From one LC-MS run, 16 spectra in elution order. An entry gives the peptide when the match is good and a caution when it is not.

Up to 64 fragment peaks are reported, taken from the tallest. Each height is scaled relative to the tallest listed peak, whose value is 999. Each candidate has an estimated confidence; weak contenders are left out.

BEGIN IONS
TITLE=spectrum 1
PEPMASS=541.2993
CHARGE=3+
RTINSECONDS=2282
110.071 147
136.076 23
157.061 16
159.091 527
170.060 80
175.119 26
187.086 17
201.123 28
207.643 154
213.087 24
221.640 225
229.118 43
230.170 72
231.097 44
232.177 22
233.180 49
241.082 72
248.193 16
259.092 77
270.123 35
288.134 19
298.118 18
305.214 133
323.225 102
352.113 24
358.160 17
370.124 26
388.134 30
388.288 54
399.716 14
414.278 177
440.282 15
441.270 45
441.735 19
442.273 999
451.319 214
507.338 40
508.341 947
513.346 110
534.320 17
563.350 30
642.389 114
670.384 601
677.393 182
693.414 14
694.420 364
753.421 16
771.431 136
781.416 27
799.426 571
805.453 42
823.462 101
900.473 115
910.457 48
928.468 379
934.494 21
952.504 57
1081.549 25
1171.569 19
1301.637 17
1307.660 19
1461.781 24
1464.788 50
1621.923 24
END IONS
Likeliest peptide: [TMTpro]-HVEEEWGK[TMTpro] (secure, 99%)
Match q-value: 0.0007 | Source protein: Microtubule-actin cross-linking factor 1 (Macf1, D3ZHV2) | Protein positions: 400-407 | Precursor neutral mass: 1620.876 Da | Cleavage: one end was not made by the enzyme
What each peak is:
  110.071 immonium H
  159.091 immonium W
  201.123 internal VE-CO
  221.640 b1++
  229.118 internal VE
  231.097 internal EE-CO
  241.082 internal EE-H2O
  259.092 internal EE
  305.214 tag ion
  358.160 internal VEE
  370.124 internal EEE-H2O
  388.134 internal EEE
  414.278 a1+
  442.273 b1+
  451.319 y1+
  508.341 y2+
  513.346 a2+
  642.389 a3+
  670.384 b3+
  677.393 y3-NH3+
  694.420 y3+
  771.431 a4+
  781.416 b4-H2O+
  799.426 b4+
  805.453 y4-H2O+
  823.462 y4+
  900.473 a5+
  910.457 b5-H2O+
  928.468 b5+
  934.494 y5-H2O+
  952.504 y5+
  1081.549 y6+
  1171.569 b7+

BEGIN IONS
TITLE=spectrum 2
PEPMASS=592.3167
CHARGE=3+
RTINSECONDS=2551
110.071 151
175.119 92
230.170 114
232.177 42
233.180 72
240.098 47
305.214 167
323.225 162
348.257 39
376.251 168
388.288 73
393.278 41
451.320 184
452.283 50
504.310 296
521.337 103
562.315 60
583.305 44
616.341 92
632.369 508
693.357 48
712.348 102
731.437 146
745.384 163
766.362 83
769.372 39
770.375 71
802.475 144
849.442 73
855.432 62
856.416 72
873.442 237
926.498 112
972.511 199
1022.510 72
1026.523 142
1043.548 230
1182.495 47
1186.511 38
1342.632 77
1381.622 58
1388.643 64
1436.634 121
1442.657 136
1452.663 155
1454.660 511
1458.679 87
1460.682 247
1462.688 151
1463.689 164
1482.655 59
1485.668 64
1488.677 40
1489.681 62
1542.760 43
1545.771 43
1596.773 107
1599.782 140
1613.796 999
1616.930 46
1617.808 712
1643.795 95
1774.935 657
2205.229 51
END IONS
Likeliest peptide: unknown
Precursor neutral mass: 1773.928 Da

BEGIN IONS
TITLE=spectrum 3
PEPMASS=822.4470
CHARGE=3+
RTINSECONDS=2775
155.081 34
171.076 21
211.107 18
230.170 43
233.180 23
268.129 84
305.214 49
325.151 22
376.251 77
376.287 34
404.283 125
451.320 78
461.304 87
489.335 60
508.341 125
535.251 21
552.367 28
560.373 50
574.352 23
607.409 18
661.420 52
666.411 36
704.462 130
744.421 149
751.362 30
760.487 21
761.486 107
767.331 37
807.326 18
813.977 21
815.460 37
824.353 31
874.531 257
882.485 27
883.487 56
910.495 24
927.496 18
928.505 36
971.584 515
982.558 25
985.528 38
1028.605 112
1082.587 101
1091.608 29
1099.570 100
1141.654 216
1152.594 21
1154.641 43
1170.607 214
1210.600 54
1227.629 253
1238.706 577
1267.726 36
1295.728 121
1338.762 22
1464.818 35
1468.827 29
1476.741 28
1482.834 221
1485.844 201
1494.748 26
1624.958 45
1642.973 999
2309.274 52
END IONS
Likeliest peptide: [TMTpro]-VGP[Oxidation]P[Oxidation]GPSGNAGPP[Oxidation]GPP[Oxidation]GPVGK[TMTpro] (favoured, 75%); none of these (outside chance, 25%)
Precursor neutral mass: 2464.319 Da
What each peak is:
  155.081 internal GP
  171.076 internal GP[Oxidation]
  211.107 internal PP[Oxidation]
  268.129 internal P[Oxidation]GP
  305.214 tag ion
  325.151 internal GPP[Oxidation]G
  376.287 a1+
  404.283 b1+
  451.320 y1+
  461.304 b2+
  508.341 y2+
  535.251 internal PP[Oxidation]GPP[Oxidation]G
  574.352 b3+
  607.409 y3+
  704.462 y4+
  744.421 b5+
  761.486 y5+
  874.531 y6+
  910.495 b7-H2O+
  928.505 b7+
  971.584 y7+
  985.528 b8+
  1028.605 y8+
  1099.570 b9+
  1141.654 y9+
  1152.594 b10-H2O+
  1170.607 b10+
  1210.600 b11-NH3+
  1227.629 b11+
  1238.706 y10+
  1295.728 y11+
  1476.741 b14-H2O+
  1494.748 b14+

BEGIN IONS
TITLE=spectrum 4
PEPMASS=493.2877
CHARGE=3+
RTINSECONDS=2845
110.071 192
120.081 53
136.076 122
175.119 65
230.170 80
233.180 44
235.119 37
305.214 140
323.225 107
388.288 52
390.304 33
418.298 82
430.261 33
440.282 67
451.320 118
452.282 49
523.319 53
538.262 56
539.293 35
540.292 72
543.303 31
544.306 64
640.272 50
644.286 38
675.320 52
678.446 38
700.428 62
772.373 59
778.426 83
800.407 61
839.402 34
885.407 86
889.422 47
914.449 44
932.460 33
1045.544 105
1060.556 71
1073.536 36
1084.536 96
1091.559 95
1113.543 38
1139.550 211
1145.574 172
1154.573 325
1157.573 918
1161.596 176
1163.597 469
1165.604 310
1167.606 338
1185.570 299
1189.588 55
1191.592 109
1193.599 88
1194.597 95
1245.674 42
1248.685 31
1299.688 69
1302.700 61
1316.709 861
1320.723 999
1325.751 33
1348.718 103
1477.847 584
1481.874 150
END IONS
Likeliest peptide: [TMTpro]-IGSTDNIK[TMTpro] with a sodium ion in place of a proton (+21.982 Da) (unlocalised) (outside chance, 35%); none of these (favoured, 65%)
Precursor neutral mass: 1476.841 Da
What each peak is:
  305.214 tag ion
  390.304 a1+
  418.298 b1+
  451.320 y1+
  678.446 y3+
  800.407 b5+
  914.449 b6+
  1060.556 y7+
  1477.847 precursor+

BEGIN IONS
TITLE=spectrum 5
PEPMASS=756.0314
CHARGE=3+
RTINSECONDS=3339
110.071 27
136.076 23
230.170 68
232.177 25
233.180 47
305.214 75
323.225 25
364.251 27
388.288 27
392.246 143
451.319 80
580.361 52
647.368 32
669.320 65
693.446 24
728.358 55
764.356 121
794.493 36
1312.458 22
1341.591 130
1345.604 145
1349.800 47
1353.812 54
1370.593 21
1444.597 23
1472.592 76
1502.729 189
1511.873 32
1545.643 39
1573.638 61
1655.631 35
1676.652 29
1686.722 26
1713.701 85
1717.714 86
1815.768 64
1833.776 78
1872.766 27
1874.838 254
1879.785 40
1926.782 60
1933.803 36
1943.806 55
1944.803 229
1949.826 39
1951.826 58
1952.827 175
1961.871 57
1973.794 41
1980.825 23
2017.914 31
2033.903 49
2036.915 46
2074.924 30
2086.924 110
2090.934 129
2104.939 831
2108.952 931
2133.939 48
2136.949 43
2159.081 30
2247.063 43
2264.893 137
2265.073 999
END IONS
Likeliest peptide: [TMTpro]-SPC[Carbamidomethyl]DSGYSYETIEK[TMTpro], carrying a sodium ion in place of a proton (+21.982 Da) at an undetermined site (uncertain, 40%); none of these (uncertain, 60%)
Precursor neutral mass: 2265.072 Da
What each peak is:
  136.076 immonium Y
  305.214 tag ion
  364.251 a1+
  392.246 b1+
  451.319 y1+
  580.361 y2+
  693.446 y3+
  764.356 b4+
  794.493 y4+
  1444.597 a10+
  1472.592 b10+
  1502.729 y10+
  1545.643 a11+
  1573.638 b11+
  1686.722 b12+
  1815.768 b13+
  1874.838 y13+

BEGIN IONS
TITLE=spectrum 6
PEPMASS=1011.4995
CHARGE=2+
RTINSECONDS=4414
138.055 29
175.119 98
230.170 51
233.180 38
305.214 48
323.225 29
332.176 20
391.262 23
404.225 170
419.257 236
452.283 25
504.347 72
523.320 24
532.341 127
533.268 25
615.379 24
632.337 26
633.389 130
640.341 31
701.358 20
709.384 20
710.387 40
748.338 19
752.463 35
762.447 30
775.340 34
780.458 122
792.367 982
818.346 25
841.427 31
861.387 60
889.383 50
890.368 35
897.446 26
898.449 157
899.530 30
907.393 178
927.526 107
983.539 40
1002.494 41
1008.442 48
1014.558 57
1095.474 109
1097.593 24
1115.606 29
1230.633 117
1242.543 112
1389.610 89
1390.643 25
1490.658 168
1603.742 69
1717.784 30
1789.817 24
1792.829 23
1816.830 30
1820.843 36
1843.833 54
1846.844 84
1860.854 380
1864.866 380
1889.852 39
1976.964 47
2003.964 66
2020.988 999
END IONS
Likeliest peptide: [TMTpro]-NITFFSTN[Deamidated]C[Carbamidomethyl]VEGTAR (secure, 99%)
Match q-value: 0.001 | Source protein: Sodium/potassium-transporting ATPase subunit alpha-3 (Atp1a3, P06687) | Protein positions: 231-245 | Precursor neutral mass: 2020.984 Da
What each peak is:
  175.119 y1+
  305.214 tag ion
  391.262 a1+
  404.225 y4+
  419.257 b1+
  504.347 a2+
  532.341 b2+
  533.268 y5+
  615.379 b3-H2O+
  632.337 y6+
  633.389 b3+
  752.463 a4+
  762.447 b4-H2O+
  775.340 y7-NH3+
  780.458 b4+
  792.367 y7+
  889.383 y8-H2O+
  890.368 y8-NH3+
  899.530 a5+
  907.393 y8+
  927.526 b5+
  1002.494 precursor-H2O++
  1008.442 y9+
  1014.558 b6+
  1095.474 y10+
  1097.593 b7-H2O+
  1115.606 b7+
  1230.633 b8+
  1242.543 y11+
  1389.610 y12+
  1490.658 y13+
  1603.742 y14+

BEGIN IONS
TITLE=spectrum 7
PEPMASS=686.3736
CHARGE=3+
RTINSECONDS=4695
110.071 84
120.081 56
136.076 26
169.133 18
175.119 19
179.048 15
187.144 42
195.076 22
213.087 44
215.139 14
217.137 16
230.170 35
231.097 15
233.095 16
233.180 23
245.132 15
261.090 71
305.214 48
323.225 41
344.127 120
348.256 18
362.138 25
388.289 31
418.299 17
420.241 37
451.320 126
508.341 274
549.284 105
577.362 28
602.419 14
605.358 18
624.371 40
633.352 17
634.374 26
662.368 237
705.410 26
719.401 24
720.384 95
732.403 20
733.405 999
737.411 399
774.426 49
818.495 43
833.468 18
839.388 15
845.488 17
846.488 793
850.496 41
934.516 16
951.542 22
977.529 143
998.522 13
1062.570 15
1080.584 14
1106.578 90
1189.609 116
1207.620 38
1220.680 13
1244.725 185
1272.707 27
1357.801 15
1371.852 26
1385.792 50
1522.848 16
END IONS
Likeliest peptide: [TMTpro]-DEIAIMETINN[Deamidated]GK[TMTpro] (probable, 85%); [TMTpro]-DEIAIMETIN[Deamidated]NGK[TMTpro] (outside chance, 15%)
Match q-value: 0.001 | Source protein: 4-trimethylaminobutyraldehyde dehydrogenase (Aldh9a1, Q9JLJ3) | Protein positions: 89-101 | Precursor neutral mass: 2056.099 Da
What each peak is, taking the likeliest candidate:
  187.144 internal TI-CO
  213.087 internal ET-H2O
  215.139 internal TI
  217.137 internal IM-CO
  231.097 internal ET
  233.095 internal ME-CO
  245.132 internal IM
  261.090 internal ME
  305.214 tag ion
  344.127 internal MET-H2O
  362.138 internal MET
  420.241 b1+
  451.320 y1+
  508.341 y2+
  549.284 b2+
  605.358 y3-H2O+
  634.374 a3+
  662.368 b3+
  705.410 a4+
  719.401 y4-H2O+
  720.384 y4-NH3+
  733.405 b4+
  737.411 y4+
  818.495 a5+
  833.468 y5-NH3+
  846.488 b5+
  850.496 y5+
  934.516 y6-NH3+
  951.542 y6+
  977.529 b6+
  1062.570 y7-H2O+
  1080.584 y7+
  1106.578 b7+
  1189.609 b8-H2O+
  1207.620 b8+

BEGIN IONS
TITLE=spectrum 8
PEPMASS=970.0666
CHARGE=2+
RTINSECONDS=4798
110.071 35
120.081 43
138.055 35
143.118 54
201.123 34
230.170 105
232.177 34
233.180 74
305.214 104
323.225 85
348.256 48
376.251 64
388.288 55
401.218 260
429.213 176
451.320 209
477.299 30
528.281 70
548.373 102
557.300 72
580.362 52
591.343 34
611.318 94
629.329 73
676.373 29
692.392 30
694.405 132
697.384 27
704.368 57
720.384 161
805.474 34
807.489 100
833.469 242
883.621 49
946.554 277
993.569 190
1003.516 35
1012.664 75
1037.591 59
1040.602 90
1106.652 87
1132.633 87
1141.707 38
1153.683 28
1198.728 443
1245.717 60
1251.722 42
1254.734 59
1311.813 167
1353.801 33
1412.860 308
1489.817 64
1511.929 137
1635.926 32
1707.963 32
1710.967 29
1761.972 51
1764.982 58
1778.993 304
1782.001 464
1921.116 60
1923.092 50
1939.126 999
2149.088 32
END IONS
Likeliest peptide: [TMTpro]-ATNELIWLNEK[TMTpro] (probable, 90%)
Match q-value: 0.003 | Source protein: Dystonin (Dst, A0A8I5ZQD4) | Protein positions: 886-896 | Precursor neutral mass: 1938.119 Da
What each peak is:
  305.214 tag ion
  348.256 a1+
  376.251 b1+
  451.320 y1+
  477.299 b2+
  580.362 y2+
  591.343 b3+
  692.392 a4+
  694.405 y3+
  720.384 b4+
  805.474 a5+
  807.489 y4+
  833.469 b5+
  946.554 b6+
  993.569 y5+
  1106.652 y6+
  1132.633 b7+
  1245.717 b8+
  1939.126 precursor+

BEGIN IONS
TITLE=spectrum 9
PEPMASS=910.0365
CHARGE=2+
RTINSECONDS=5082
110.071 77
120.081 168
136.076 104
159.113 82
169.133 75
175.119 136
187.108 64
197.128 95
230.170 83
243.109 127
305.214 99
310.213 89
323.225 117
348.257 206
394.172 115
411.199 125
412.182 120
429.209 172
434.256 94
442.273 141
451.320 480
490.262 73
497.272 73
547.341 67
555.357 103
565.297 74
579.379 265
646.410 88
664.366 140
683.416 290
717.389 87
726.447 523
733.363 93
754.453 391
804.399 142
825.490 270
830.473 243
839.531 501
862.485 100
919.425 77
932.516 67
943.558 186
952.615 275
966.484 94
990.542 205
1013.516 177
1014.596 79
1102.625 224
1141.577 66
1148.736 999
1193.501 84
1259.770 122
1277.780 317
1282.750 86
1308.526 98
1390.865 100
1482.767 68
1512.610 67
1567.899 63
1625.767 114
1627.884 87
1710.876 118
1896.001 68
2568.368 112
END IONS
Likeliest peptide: SVGNAIEPVILFQK[TMTpro] (secure, 99%)
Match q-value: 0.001 | Source protein: Microtubule-associated protein 1B (Map1b, P15205) | Protein positions: 401-414 | Precursor neutral mass: 1818.058 Da
What each peak is:
  120.081 immonium F
  159.113 a2+
  169.133 internal PV-CO
  187.108 b2+
  197.128 internal PV
  243.109 internal GNA
  305.214 tag ion
  310.213 internal PVI
  411.199 b5-H2O+
  412.182 b5-NH3+
  429.209 b5+
  451.320 y1+
  579.379 y2+
  726.447 y3+
  839.531 y4+
  952.615 y5+
  1148.736 y7+
  1259.770 y8-H2O+
  1277.780 y8+
  1390.865 y9+

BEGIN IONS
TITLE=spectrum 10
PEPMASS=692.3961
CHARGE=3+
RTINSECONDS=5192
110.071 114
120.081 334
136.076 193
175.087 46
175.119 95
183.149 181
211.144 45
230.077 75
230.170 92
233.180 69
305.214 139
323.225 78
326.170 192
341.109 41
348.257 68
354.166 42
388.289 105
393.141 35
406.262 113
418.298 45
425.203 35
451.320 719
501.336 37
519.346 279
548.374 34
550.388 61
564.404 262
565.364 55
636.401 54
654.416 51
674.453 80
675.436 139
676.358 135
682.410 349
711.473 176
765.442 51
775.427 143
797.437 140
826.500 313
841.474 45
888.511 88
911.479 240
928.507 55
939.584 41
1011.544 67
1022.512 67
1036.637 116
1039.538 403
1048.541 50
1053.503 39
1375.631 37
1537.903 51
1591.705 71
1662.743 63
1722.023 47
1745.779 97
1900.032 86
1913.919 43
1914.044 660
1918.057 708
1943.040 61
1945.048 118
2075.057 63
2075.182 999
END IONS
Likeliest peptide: [TMTpro]-TLYN[Deamidated]NQPIDFLK[TMTpro] (secure, 98%)
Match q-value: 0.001 | Source protein: Bleomycin hydrolase (Blmh, P70645) | Protein positions: 298-309 | Precursor neutral mass: 2074.166 Da
What each peak is:
  120.081 immonium F
  136.076 immonium Y
  183.149 internal PI-CO
  211.144 internal PI
  230.077 internal N[Deamidated]N
  305.214 tag ion
  326.170 internal PID
  393.141 internal YN[Deamidated]N
  406.262 b1+
  451.320 y1+
  501.336 b2-H2O+
  519.346 b2+
  564.404 y2+
  654.416 a3+
  682.410 b3+
  711.473 y3+
  797.437 b4+
  826.500 y4+
  911.479 b5+
  939.584 y5+
  1011.544 a6+
  1022.512 b6-NH3+
  1036.637 y6+
  1039.538 b6+

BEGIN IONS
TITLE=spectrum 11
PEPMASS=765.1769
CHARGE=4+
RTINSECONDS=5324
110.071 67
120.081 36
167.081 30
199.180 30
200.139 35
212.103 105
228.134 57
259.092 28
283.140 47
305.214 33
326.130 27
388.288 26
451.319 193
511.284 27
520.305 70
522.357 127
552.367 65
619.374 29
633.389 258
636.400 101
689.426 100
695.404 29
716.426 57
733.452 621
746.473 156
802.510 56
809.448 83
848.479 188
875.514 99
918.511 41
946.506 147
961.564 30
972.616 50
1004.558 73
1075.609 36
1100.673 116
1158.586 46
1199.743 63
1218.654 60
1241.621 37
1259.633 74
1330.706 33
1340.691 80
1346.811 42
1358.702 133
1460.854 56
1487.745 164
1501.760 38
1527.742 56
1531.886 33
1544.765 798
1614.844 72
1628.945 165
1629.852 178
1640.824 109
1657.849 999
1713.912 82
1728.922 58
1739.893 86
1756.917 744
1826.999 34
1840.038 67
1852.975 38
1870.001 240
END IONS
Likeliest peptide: [TMTpro]-GSALLEEVDPNPANFVGAGIIHTK[TMTpro] (secure, 99%)
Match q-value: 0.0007 | Source protein: AP-2 complex subunit alpha-2 (Ap2a2, P18484) | Protein positions: 873-896 | Precursor neutral mass: 3056.678 Da | Cleavage: one end was not made by the enzyme
What each peak is:
  110.071 immonium H
  120.081 immonium F
  228.134 internal VGA
  283.140 internal NPA
  305.214 tag ion
  451.319 y1+
  520.305 b3+
  552.367 y2+
  633.389 b4+
  689.426 y3+
  746.473 b5+
  802.510 y4+
  875.514 b6+
  972.616 y6+
  1004.558 b7+
  1100.673 y8+
  1199.743 y9+
  1218.654 b9+
  1346.811 y10+
  1460.854 y11+
  1531.886 y12+
  1628.945 y13+
  1840.038 y15+

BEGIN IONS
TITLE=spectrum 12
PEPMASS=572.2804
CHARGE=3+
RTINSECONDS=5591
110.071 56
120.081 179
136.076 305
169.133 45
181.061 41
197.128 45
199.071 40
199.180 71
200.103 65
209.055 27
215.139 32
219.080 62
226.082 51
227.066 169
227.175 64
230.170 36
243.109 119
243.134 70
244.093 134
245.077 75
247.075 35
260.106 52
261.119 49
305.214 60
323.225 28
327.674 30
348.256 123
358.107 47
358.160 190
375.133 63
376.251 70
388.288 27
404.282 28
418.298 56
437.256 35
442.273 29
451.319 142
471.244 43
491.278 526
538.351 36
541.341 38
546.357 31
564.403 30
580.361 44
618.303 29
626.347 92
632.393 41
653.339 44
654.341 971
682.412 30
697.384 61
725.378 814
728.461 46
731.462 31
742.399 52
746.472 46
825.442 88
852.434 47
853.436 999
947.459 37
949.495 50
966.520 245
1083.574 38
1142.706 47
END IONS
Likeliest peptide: [TMTpro]-ADYAQLLEDMQN (secure, 99%)
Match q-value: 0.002 | Source protein: V-type proton ATPase catalytic subunit A (Atp6v1a, A0A1W2Q641) | Protein positions: 645-656 | Precursor neutral mass: 1713.819 Da | Cleavage: one end was not made by the enzyme
What each peak is:
  136.076 immonium Y
  199.180 internal LL-CO
  200.103 internal AQ
  215.139 internal LE-CO
  219.080 internal DM-CO
  227.066 internal ED-H2O
  227.175 internal LL
  243.109 y2-H2O+
  243.134 internal LE
  244.093 y2-NH3+
  245.077 internal ED
  247.075 internal DM
  260.106 internal MQ
  261.119 y2+
  305.214 tag ion
  348.256 a1+
  358.160 internal LED
  375.133 y3-NH3+
  376.251 b1+
  471.244 internal LLED
  491.278 b2+
  626.347 a3+
  654.341 b3+
  697.384 a4+
  725.378 b4+
  825.442 a5+
  853.436 b5+
  949.495 b6-NH3+
  966.520 b6+

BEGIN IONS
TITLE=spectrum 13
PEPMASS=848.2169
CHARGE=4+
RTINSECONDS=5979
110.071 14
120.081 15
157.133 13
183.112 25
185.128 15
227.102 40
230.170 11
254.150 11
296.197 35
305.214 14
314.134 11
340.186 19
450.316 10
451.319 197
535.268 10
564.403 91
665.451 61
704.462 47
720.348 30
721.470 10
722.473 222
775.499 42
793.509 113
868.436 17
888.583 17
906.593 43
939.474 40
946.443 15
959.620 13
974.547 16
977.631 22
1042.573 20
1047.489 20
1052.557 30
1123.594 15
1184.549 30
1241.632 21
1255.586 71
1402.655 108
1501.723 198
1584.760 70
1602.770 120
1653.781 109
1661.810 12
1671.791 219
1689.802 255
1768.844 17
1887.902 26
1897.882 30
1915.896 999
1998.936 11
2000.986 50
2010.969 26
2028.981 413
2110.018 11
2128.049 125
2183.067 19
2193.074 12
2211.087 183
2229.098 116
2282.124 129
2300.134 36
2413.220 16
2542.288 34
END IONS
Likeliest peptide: [TMTpro]-N[Deamidated]DANPETHAFVTSPEIVTALAIAGTLK[TMTpro] (secure, 98%)
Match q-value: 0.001 | Source protein: Aconitate hydratase, mitochondrial (Aco2, Q9ER34) | Protein positions: 480-506 | Precursor neutral mass: 3388.838 Da
What each peak is:
  110.071 immonium H
  120.081 immonium F
  157.133 internal AL-CO
  185.128 internal AL
  227.102 internal PE
  305.214 tag ion
  314.134 internal SPE
  340.186 internal PEI
  451.319 y1+
  535.268 b2+
  564.403 y2+
  665.451 y3+
  704.462 y4-H2O+
  720.348 b4+
  722.473 y4+
  775.499 y5-H2O+
  793.509 y5+
  888.583 y6-H2O+
  906.593 y6+
  946.443 b6+
  959.620 y7-H2O+
  977.631 y7+
  1047.489 b7+
  1184.549 b8+
  1255.586 b9+
  1402.655 b10+
  1501.723 b11+
  1584.760 b12-H2O+
  1602.770 b12+
  1661.810 a13+
  1671.791 b13-H2O+
  1689.802 b13+
  1768.844 b14-H2O+
  1887.902 a15+
  1897.882 b15-H2O+
  1915.896 b15+
  2000.986 a16+
  2010.969 b16-H2O+
  2028.981 b16+
  2128.049 b17+
  2211.087 b18-H2O+
  2229.098 b18+
  2282.124 b19-H2O+
  2300.134 b19+
  2413.220 b20+

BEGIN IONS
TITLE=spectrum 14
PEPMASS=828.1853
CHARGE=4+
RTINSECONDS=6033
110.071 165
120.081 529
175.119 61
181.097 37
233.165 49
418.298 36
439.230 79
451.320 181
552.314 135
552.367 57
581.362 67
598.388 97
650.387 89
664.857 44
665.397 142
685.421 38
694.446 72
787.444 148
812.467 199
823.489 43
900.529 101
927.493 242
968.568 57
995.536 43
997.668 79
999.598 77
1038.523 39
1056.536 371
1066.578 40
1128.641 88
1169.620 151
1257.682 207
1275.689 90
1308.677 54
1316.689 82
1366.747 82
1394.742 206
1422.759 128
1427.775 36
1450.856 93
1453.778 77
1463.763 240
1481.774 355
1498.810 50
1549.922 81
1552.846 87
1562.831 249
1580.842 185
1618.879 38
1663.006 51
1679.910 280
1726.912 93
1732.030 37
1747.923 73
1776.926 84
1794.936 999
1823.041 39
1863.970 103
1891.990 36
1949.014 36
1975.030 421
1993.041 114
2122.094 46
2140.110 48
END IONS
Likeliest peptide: [TMTpro]-LTMHLVEEHSVVDPTFIEDFLLTYR via the M+1 peak (secure, 99%)
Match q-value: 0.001 | Source protein: Rap guanine nucleotide exchange factor 2 (Rapgef2, F1M386) | Protein positions: 279-303 | Precursor neutral mass: 3308.712 Da (M+1 peak)
What each peak is:
  110.071 immonium H
  120.081 immonium F
  175.119 y1+
  418.298 b1+
  439.230 y3+
  552.314 y4+
  650.387 b3+
  665.397 y5+
  787.444 b4+
  812.467 y6+
  900.529 b5+
  927.493 y7+
  999.598 b6+
  1038.523 y8-H2O+
  1056.536 y8+
  1128.641 b7+
  1169.620 y9+
  1257.682 b8+
  1316.689 y10+
  1366.747 a9+
  1394.742 b9+
  1453.778 a10+
  1463.763 b10-H2O+
  1481.774 b10+
  1552.846 a11+
  1562.831 b11-H2O+
  1580.842 b11+
  1679.910 b12+
  1776.926 b13-H2O+
  1794.936 b13+
  1891.990 b14+
  1975.030 b15-H2O+
  1993.041 b15+
  2122.094 b16-H2O+
  2140.110 b16+

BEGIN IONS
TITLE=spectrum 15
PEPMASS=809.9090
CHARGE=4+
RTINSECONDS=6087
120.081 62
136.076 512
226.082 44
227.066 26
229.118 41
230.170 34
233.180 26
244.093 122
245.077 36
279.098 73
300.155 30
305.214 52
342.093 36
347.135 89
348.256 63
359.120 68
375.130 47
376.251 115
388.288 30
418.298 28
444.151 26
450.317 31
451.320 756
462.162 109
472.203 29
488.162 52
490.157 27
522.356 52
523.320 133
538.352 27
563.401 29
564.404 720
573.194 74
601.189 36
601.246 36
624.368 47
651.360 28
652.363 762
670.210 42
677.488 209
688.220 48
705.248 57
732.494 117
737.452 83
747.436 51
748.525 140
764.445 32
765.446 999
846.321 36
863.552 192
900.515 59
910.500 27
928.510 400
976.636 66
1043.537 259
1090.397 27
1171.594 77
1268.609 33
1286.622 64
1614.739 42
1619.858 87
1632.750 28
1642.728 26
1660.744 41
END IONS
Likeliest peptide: [TMTpro]-AFELYDQDGN[Ammonia-loss]GYIDENELDALLK[TMTpro] (uncertain, 60%); [TMTpro]-AFELYDQDGNGYIDEN[Ammonia-loss]ELDALLK[TMTpro] (outside chance, 10%); none of these (outside chance, 30%)
Precursor neutral mass: 3235.607 Da
What each peak is, taking the likeliest candidate:
  120.081 immonium F
  136.076 immonium Y
  227.066 internal DE-H2O
  229.118 internal ID
  244.093 internal DQ
  245.077 internal DE
  279.098 internal YD
  300.155 internal LDA
  305.214 tag ion
  348.256 a1+
  359.120 internal DQD
  375.130 internal GN[Ammonia-loss]GY
  376.251 b1+
  451.320 y1+
  472.203 internal IDEN
  488.162 internal DENE
  523.320 b2+
  564.404 y2+
  624.368 a3+
  652.363 b3+
  677.488 y3+
  737.452 a4+
  747.436 b4-H2O+
  748.525 y4+
  765.446 b4+
  863.552 y5+
  900.515 a5+
  910.500 b5-H2O+
  928.510 b5+
  976.636 y6+
  1043.537 b6+
  1171.594 b7+
  1268.609 b8-H2O+
  1286.622 b8+
  1632.750 a12+
  1642.728 b12-H2O+
  1660.744 b12+

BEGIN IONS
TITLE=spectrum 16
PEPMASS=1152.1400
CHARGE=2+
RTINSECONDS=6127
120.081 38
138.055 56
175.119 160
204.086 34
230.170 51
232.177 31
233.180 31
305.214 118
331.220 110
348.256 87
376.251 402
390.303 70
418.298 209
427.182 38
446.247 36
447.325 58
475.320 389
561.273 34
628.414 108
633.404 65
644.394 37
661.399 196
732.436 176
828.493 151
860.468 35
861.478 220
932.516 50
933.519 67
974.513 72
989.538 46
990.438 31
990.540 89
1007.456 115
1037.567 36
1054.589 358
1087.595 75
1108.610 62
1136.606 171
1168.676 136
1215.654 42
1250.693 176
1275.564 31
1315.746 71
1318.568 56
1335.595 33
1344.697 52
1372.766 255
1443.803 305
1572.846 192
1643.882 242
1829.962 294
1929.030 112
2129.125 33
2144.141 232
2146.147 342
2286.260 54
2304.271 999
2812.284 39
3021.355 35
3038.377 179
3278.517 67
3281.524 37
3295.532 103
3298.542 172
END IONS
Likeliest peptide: [TMTpro]-AVWAEAGFLPEAELLNLR (secure, 99%)
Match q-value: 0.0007 | Source protein: Transketolase (Tkt, P50137) | Protein positions: 84-101 | Precursor neutral mass: 2302.265 Da | Cleavage: one end was not made by the enzyme
What each peak is:
  120.081 immonium F
  175.119 y1+
  305.214 tag ion
  348.256 a1+
  376.251 b1+
  427.182 internal PEAE
  447.325 a2+
  475.320 b2+
  628.414 y5+
  633.404 a3+
  661.399 b3+
  732.436 b4+
  828.493 y7+
  861.478 b5+
  932.516 b6+
  989.538 b7+
  1037.567 y9-NH3+
  1054.589 y9+
  1108.610 a8+
  1136.606 b8+

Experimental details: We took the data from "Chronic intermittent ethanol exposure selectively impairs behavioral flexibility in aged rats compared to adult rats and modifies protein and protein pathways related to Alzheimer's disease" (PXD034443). organism=Rattus norvegicus. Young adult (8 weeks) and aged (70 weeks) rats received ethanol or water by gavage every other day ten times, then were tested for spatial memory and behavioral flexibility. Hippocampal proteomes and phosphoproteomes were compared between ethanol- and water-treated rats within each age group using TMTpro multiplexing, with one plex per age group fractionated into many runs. The sample: material: hippocampus; time: aged (70 weeks old at start); tmt mix: ethanol gavage and water gavage rats; fraction: 17. The protease here was trypsin. Spectra were acquired on Q Exactive HF.